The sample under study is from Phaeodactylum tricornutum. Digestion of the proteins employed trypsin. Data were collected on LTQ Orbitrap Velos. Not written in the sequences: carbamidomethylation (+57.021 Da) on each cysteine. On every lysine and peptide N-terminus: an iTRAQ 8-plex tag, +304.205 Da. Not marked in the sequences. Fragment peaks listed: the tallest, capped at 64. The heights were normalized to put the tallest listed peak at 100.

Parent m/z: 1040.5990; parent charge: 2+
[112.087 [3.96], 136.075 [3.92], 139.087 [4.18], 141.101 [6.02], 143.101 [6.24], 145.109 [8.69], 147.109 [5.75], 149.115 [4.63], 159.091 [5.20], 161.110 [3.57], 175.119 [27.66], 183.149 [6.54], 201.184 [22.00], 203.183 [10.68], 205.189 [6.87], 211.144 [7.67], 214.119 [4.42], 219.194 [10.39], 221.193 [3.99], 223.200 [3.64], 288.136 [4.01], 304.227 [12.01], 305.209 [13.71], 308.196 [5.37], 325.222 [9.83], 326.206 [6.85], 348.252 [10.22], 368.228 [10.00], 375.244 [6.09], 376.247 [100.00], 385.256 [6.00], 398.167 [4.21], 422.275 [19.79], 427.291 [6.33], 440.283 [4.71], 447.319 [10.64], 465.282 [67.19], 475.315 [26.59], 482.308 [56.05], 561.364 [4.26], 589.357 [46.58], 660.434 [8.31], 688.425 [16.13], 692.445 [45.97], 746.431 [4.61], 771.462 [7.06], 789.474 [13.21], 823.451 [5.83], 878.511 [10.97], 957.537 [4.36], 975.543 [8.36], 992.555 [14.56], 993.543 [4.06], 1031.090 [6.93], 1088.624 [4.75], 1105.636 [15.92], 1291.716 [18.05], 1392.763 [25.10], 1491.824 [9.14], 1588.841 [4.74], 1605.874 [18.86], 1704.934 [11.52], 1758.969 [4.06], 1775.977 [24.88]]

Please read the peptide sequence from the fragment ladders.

The precursor, m/z 1040.5990 with charge state 2+, has neutral mass 2079.183 Da.

The y ions, taken from the C-terminus, build up from water plus a proton (19.018):
y1 175.119: +156.101 = R
y3 385.256: +210.137 = a mass that would fit L/I + P
y4 482.308: +97.052 = P
y6 692.445: +210.137 = a mass that would fit L/I + P
y? 878.511: +186.066 = a mass that would fit W, or A + D, or E + G
y? 992.555: +114.044 = N
y? 1105.636: +113.081 = L/I
y? 1291.716: +186.080 = W
y? 1392.763: +101.047 = T
y? 1491.824: +99.061 = V
y? 1605.874: +114.050 = N
y? 1704.934: +99.060 = V
Final y -> MH+: 375.26 = A with the terminal +304.21

b series (read from the N-terminus; start 1.007, a proton):
b1 376.247: +375.240 = A with the terminal +304.21
b2 475.315: +99.068 = V
b3 589.357: +114.042 = N
b4 688.425: +99.068 = V
b5 789.474: +101.049 = T
b6 975.543: +186.069 = W
b7 1088.624: +113.081 = L/I

These singly charged ions give only part of the sequence: AVNVTWLN[gap 186.066][gap 210.137]P[gap 210.137]R. Any L could be I.

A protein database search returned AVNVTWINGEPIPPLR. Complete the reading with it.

186.066 Da is GE, whose residues add up to 186.064.
210.137 Da is PI, whose residues add up to 210.137.
210.137 Da is PL, whose residues add up to 210.137.
The whole peptide comes to 2079.178 Da, against 2079.183 measured.

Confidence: 99%
Identified fragments:
mz,ion
376.247,b1
465.282,y4-17
482.308,y4
589.357,b3
692.445,y6
175.119,y1
475.315,b2
1392.763,y12
1775.977,b14-17
1605.874,y14
1291.716,y11
688.425,b4
1105.636,y10
992.555,y9
789.474,b5
1704.934,y15
878.511,y8
447.319,a2
348.252,a1
368.228,y3-17
1491.824,y13
975.543,b6
660.434,a4
211.144,int(PI)
771.462,b5-18
183.149,int(PI-28)
385.256,y3
308.196,int(PIP)
159.091,imm W
1088.624,b7
1588.841,y14-17
746.431,y13^2
214.119,int(VN)
957.537,b6-18
561.364,a3
398.167,int(NGEP)
288.136,int(TW)
112.087,imm R-17